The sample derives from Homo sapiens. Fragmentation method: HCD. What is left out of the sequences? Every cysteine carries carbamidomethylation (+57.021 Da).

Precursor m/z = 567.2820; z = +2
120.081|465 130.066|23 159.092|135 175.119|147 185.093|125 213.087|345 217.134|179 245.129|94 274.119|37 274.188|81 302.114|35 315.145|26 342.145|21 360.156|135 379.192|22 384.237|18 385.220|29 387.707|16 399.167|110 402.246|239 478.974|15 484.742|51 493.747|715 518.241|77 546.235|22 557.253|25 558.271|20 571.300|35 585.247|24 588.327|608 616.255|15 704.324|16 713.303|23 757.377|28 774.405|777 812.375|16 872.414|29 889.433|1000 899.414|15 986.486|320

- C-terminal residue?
  Arginine (R).

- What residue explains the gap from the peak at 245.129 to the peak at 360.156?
  The observed gap, 115.027, agrees with the residue mass of aspartate (D), 115.027.

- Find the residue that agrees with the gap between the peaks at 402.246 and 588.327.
  It works out to 186.081, which fits tryptophan (W) (residue mass 186.079).

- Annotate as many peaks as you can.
  immonium F	120.081
immonium W	159.092
y1	175.119
int. PD-CO	185.093
int. PD	213.087
a2	217.134
b2	245.129
int. DW-CO	274.119
y2	274.188
int. DW	302.114
int. WQ	315.145
b3-H2O	342.145
b3	360.156
y5-NH3++	379.192
y3-H2O	384.237
y3-NH3	385.220
y5++	387.707
int. PDW	399.167
y3	402.246
y7-H2O++	484.742
y7++	493.747
a4	518.241
b4	546.235
prec-H2O++	558.271
y4-NH3	571.300
int. PDWW	585.247
y4	588.327
int. DWWQ	616.255
int. PDWWQ	713.303
y5-NH3	757.377
y5	774.405
int. PDWWQV	812.375
y6-NH3	872.414
y6	889.433
y7	986.486

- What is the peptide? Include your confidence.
  FPDWWQVR
Probability: 0.99
Other contenders: none close

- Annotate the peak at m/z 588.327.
  mz=588.327; ion=y4; description=the last 4 residues (WQVR), charge 1+

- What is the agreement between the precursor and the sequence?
  Against the calculated m/z of 567.2800, the error is +3.6 ppm.

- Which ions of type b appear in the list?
  b2, b3 and b4.